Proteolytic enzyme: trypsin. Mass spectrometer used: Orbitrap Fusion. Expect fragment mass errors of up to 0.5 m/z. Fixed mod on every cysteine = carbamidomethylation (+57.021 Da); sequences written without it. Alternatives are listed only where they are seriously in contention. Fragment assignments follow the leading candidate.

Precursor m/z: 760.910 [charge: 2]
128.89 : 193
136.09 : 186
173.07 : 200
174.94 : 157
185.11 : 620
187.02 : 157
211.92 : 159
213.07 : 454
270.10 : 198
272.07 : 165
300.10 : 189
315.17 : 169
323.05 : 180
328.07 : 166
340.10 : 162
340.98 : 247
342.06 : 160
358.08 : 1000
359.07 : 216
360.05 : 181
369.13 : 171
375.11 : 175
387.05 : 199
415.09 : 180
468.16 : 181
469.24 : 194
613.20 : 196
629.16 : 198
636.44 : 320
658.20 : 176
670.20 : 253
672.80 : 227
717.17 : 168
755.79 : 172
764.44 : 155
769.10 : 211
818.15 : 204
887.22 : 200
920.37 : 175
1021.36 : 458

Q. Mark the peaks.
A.
  358.08 y3 +PNK
  920.37 y8
  1021.36 y9 +T
  213.07 b2 +LV
  300.10 b3 +S
  387.05 b4 +S
  658.20 b7 +LTG
  340.10 y3-H2O
  468.16 y4-H2O
  369.13 b4-H2O
  185.11 a2
  272.07 a3
  359.07 y3 isotope

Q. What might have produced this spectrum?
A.
  LVSSLTGMFVQPNK [high, 99%]

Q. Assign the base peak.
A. The ion at m/z 358.08 is y3, corresponding to the last 3 residues (PNK), charge 1+.